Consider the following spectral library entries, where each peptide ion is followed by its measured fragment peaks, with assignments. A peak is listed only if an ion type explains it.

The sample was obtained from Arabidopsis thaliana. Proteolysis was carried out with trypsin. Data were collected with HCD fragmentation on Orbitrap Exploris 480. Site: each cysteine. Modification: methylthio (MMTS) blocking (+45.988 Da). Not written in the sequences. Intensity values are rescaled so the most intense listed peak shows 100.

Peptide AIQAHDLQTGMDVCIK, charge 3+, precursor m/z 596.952
129.103;9 [y1-H2O], 130.087;9 [y1-NH3], 147.113;19 [y1], 157.134;100 [a2], 185.129;23 [b2], 187.109;3 [internal DV-CO], 209.104;9 [internal AH], 215.104;3 [internal DV], 242.151;3 [internal IQ], 253.094;7 [internal HD]
260.197;8 [y2], 304.097;4 [internal GMD], 313.188;4 [b3], 324.131;6 [internal AHD], 337.163;5 [internal QAH], 364.101;4 [internal DVC], 366.177;3 [internal HDL], 405.146;4 [internal TGMD], 409.194;16 [y3], 437.216;4 [internal AHDL]
452.190;7 [internal QAHD], 494.239;3 [internal HDLQ], 508.263;15 [y4], 623.291;15 [y5], 636.311;16 [b6], 703.320;6 [y12++], 721.400;3 [a7], 749.396;13 [b7], 754.330;9 [y6], 793.864;6 [y14-H2O++]
794.357;9 [y14-NH3++], 811.352;23 [y7], 877.458;8 [b8], 912.402;25 [y8], 1023.442;5 [y9-NH3], 1040.465;2 [y9], 1153.546;4 [y10], 1251.556;2 [y11-NH3], 1252.557;3 [y11-NH3 M+1], 1268.574;4 [y11]
Conf.: 99%

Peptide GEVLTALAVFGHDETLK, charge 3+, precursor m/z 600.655
120.081;83 [immonium F], 129.102;33 [y1-H2O], 130.087;22 [y1-NH3], 143.118;10 [internal AV-CO], 145.097;14 [internal TA-CO], 147.113;61 [y1], 157.134;11 [internal AL-CO], 159.077;60 [a2], 171.113;8 [internal AV], 173.093;13 [internal TA]
185.129;26 [internal AL], 185.166;26 [internal VL-CO], 187.072;100 [b2], 197.129;13 [internal LT-H2O], 213.161;14 [internal VL], 215.140;18 [internal LT], 256.167;16 [internal ALA], 258.146;12 [a3], 260.198;24 [y2], 268.167;14 [internal LTA-H2O]
286.141;43 [b3], 286.177;22 [internal LTA], 318.182;9 [internal AVF], 342.203;10 [internal EVL], 357.215;17 [internal TALA], 473.736;9 [y8++], 558.790;17 [y10++], 605.320;9 [y5], 615.333;18 [y11++], 650.852;10 [y12++]
701.374;13 [y13++], 757.916;27 [y14++], 799.399;32 [y7], 946.466;69 [y8], 1045.534;41 [y9], 1116.574;47 [y10], 1229.660;11 [y11], 1230.656;15 [y11 M+1], 1300.699;10 [y12]
Conf.: 99%

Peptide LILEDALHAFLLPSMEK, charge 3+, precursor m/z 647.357
120.081;31 [immonium F], 147.113;14 [y1], 199.181;100 [a2], 227.176;37 [b2], 243.135;13 [internal LE], 276.158;13 [y2], 591.284;45 [y5], 704.366;17 [y6], 736.385;19 [y13++], 857.448;25 [y15++]
857.950;50 [y15++ M+1], 964.524;21 [y8], 1035.558;29 [y9], 1123.625;15 [b10], 1172.614;19 [y10]
Conf.: 99%

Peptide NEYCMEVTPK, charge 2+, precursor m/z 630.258
129.103;25 [y1-H2O], 130.087;10 [y1-NH3], 136.076;100 [immonium Y], 147.113;22 [y1], 216.099;19 [a2], 226.083;7 [b2-H2O], 244.094;14 [b2], 244.167;27 [y2], 345.214;10 [y3], 407.157;5 [b3]
704.365;8 [y6], 853.364;14 [y7], 1016.428;12 [y8]
Conf.: 99%

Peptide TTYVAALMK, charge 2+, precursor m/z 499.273
129.103;20 [y1-H2O], 130.087;100 [y1-NH3], 136.076;95 [immonium Y], 147.113;20 [y1], 175.108;100 [a2], 185.093;18 [b2-H2O], 185.129;3 [internal AL], 203.103;51 [b2], 217.138;2 [internal LM-CO], 235.145;25 [internal YV-CO]
237.124;22 [internal TY-CO], 242.151;12 [internal VAA], 245.132;2 [internal LM], 247.109;2 [internal TY-H2O], 256.167;20 [internal AAL], 260.143;3 [y2-H2O], 263.140;12 [internal YV], 265.119;9 [internal TY], 278.154;39 [y2], 334.177;18 [internal YVA]
348.157;23 [b3-H2O], 355.235;11 [internal VAAL], 364.188;2 [internal TYV], 366.168;5 [b3], 387.208;6 [internal AALM], 391.239;19 [y3], 405.214;26 [internal YVAA], 435.227;2 [internal TYVA], 462.276;24 [y4], 533.313;67 [y5]
632.382;62 [y6], 795.445;90 [y7], 878.487;2 [y8-H2O], 896.493;10 [y8]
Conf.: 99%

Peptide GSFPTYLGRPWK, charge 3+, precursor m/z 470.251
120.081;100 [immonium F], 127.051;3 [b2-H2O], 129.103;4 [y1-H2O], 130.087;2 [y1-NH3], 136.076;6 [immonium Y], 145.061;6 [b2], 147.113;3 [y1], 171.113;13 [internal LG], 181.098;7 [internal PT-H2O], 199.108;12 [internal PT]
207.113;4 [y3-NH3++], 217.134;2 [internal FP-CO], 237.124;6 [internal TY-CO], 245.129;2 [internal FP], 265.119;3 [internal TY], 274.120;5 [b3-H2O], 327.215;1 [internal LGR], 344.161;5 [internal PTY-H2O], 362.171;4 [internal PTY], 373.211;12 [y9+++]
378.731;1 [y6++], 430.248;3 [y3], 460.262;6 [y7++], 490.278;1 [internal YLGR], 501.784;1 [y8-H2O++], 510.786;8 [y8++], 550.805;1 [y9-NH3++], 559.313;24 [y9++], 626.344;1 [y5-NH3], 632.849;2 [y10++]
643.369;19 [y5], 688.381;2 [internal PTYLGR], 739.430;1 [y6-NH3], 756.453;19 [y6], 902.489;1 [y7-NH3], 919.517;26 [y7], 1002.557;2 [y8-H2O], 1003.548;2 [y8-NH3], 1020.565;21 [y8]
Conf.: 99%